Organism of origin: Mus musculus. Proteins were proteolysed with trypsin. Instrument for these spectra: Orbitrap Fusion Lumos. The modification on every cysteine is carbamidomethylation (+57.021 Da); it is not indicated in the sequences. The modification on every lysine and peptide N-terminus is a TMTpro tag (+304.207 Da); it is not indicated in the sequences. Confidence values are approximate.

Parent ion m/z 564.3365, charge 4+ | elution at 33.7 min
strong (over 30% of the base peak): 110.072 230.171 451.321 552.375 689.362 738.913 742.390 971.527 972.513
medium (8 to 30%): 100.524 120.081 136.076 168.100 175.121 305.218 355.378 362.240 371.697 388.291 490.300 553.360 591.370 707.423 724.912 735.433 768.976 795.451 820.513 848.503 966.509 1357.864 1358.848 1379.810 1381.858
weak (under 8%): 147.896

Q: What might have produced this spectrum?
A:
#1 GQHDPDRPIGVLLTK | 99%

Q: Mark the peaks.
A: 451.321 (y1) | 552.375 (y2) | 362.240 (b1) | 490.300 (b2) | 742.390 (b4) | 371.697 (b4++) | 689.362 (b10++) | 738.913 (b11++) | 795.451 (b12++) | 110.072 (H immonium) | 305.218 (intact tag)

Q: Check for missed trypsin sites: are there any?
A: No missed sites.

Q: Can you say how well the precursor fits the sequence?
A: The deviation from the calculated m/z of 564.3345 is +3.5 ppm.